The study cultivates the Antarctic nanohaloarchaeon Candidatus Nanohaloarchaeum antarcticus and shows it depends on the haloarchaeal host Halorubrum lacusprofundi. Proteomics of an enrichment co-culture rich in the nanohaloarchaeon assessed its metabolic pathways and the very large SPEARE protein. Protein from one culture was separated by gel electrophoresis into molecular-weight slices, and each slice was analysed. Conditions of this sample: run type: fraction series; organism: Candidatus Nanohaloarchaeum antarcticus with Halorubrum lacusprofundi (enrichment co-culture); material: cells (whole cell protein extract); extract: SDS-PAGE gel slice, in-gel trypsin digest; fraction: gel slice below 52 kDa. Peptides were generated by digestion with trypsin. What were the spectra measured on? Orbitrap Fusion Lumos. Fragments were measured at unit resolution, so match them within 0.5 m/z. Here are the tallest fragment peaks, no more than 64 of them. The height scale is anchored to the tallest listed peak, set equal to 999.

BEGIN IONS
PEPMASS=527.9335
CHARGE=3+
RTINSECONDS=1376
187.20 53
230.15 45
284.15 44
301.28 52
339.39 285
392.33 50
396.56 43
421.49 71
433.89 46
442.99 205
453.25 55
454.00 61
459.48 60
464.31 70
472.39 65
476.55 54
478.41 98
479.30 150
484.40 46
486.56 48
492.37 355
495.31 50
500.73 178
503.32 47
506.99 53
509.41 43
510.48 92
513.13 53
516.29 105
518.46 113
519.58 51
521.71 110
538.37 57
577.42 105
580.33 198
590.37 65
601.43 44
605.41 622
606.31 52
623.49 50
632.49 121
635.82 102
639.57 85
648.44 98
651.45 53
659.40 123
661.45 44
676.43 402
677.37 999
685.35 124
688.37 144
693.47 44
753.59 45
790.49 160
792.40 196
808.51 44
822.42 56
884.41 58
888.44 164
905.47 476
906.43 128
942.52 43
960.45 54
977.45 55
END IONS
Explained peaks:
392.33,y4+
479.30,y5+ +S
580.33,y6+ +T
677.37,y7+ +P
339.39,y7++
792.40,y8+ +D
977.45,y10+ +AN
492.37,b4+
605.41,b5+ +L
676.43,b6+ +A
790.49,b7+ +N
905.47,b8+ +D
453.25,b8++
639.57,b12++
960.45,y10-NH3+
464.31,a4+
577.42,a5+
648.44,a6+
659.40,b6-NH3+ or y7-H2O+
888.44,y9-H2O+ or b8-NH3+
606.31,b5+ iso1
Sequences that fit:
1) RYTALANDPTSSSAK [99%]
Mods: none
Chemical formula: C66H108N20O25
Monoisotopic mass: 1580.7794 Da
Error: -0.5 ppm
Neutral mass: 1580.779 Da